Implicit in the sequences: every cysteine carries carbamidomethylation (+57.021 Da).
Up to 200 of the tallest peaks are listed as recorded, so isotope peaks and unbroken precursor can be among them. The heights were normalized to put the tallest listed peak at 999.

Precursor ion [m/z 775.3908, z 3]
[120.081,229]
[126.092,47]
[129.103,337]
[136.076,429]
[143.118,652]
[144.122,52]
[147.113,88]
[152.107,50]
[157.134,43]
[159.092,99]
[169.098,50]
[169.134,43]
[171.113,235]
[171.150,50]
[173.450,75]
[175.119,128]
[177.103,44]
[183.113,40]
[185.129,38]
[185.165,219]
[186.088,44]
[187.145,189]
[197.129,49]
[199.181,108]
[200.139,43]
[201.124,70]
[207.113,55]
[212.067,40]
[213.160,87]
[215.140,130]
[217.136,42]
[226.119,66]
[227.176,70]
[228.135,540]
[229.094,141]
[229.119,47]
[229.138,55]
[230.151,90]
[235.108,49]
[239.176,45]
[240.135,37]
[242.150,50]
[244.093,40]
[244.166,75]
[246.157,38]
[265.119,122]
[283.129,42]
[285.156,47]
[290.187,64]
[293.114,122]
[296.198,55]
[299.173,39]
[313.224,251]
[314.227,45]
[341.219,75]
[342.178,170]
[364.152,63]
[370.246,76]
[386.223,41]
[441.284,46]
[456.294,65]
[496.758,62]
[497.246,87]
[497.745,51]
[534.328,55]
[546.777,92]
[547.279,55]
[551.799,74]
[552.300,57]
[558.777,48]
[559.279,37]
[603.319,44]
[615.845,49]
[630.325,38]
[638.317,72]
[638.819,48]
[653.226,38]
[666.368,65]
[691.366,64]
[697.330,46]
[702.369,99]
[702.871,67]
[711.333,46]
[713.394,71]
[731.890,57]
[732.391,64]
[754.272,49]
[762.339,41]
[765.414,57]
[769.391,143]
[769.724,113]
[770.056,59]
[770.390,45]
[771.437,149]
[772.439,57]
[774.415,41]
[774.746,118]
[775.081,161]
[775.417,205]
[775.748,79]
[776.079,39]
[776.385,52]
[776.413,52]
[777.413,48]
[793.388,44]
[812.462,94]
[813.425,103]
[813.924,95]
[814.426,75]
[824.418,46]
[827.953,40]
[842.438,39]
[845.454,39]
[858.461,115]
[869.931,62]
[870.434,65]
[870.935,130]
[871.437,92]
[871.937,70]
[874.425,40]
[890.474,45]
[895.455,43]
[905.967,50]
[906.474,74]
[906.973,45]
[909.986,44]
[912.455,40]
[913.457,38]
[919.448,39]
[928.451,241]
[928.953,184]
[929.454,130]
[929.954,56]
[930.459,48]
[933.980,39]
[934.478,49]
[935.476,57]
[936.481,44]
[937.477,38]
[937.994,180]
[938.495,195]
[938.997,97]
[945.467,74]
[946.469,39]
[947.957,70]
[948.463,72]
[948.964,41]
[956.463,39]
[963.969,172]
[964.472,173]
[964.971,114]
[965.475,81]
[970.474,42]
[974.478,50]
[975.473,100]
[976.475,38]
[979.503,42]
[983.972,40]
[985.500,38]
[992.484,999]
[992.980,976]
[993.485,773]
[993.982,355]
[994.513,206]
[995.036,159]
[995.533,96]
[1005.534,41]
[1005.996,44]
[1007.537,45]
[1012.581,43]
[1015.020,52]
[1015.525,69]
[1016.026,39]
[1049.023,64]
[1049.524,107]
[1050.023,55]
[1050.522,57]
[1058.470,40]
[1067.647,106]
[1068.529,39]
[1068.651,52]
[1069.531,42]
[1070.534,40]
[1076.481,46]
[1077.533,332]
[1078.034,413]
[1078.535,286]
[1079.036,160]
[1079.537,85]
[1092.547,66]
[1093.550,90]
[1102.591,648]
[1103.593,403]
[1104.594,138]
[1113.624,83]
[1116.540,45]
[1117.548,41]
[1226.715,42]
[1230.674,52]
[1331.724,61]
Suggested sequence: GLGLGADDYITKPFSPSEMVAR - 0.90
Calculated monoisotopic mass: 2323.1518 Da
Mass error: -0.5 ppm
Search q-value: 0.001
Precursor neutral mass: 2323.151 Da
Order taken from the database: G1-L2, T11-V20
Annotated peaks: 992.484 (y18++), 992.980 (y18++ isotope), 993.485 (y18++ 2nd isotope), 143.118 (a2), 228.135 (b3), 136.076 (immonium Y), 1078.034 (y20++ isotope), 993.982 (y18++ 3rd isotope), 1077.533 (y20++), 1078.535 (y20++ 2nd isotope), 313.224 (a4), 928.451 (y16++), 171.113 (b2), 120.081 (immonium F), 928.953 (y16++ isotope), 964.472 (y17++ isotope), 963.969 (y17++), 1079.036 (y20++ 3rd isotope), 769.391 (precursor-H2O+++), 870.935 (y15++), 929.454 (y16++ 2nd isotope), 175.119 (y1), 964.971 (y17++ 2nd isotope), 769.724 (precursor-H2O+++ isotope), 1049.524 (y19++ isotope), 813.425 (y14++), 975.473 (b10), 813.924 (y14++ isotope), 871.437 (y15++ isotope), 965.475 (y17++ 3rd isotope), 341.219 (b4), 814.426 (y14++ 2nd isotope), 871.937 (y15++ 2nd isotope), 732.391 (y13++ isotope), 1049.023 (y19++), 770.056 (precursor-H2O+++ 2nd isotope), 1050.522 (y19++ 3rd isotope), 731.890 (y13++), 929.954 (y16++ 3rd isotope), 229.138 (b3 isotope), 1050.023 (y19++ 2nd isotope), 144.122 (a2 isotope), 242.150 (int(LGA)), 314.227 (a4 isotope), 770.390 (precursor-H2O+++ 3rd isotope), 200.139 (a3), 983.972 (y18-NH3++), 244.093 (int(GAD)), 299.173 (int(GLGA)), 1068.529 (y20-H2O++), 919.448 (y16-H2O++), 976.475 (b10 isotope), 246.157 (y2)

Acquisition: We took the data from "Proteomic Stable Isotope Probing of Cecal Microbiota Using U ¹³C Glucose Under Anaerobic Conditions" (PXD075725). Proteomic stable isotope probing was used to identify active members of mouse cecal microbiota that assimilate carbon from glucose. Cecal microbiota were incubated anaerobically in deoxygenated M9 medium with 100% U-13C glucose, and proteins were analysed by metaproteomics to measure 13C incorporation. Proteins extracted from anaerobic cultures, FASP trypsin digestion (30 kDa filters), desalted; 1 µg peptides on XSelect CSH C18 nanoLC, 90 min gradient, Orbitrap Fusion DDA, HCD MS2 at 30,000 resolution, 5 m/z isolation window. Sample details: organism: mouse cecal microbiota; treatment: 100% U-13C glucose labelling; medium: deoxygenated M9 medium with 0.3 g/L sodium thioglycolate; setting: anaerobic incubation. Enzymatic digestion was performed using trypsin. Instrument: Orbitrap Fusion Lumos; fragmentation: HCD.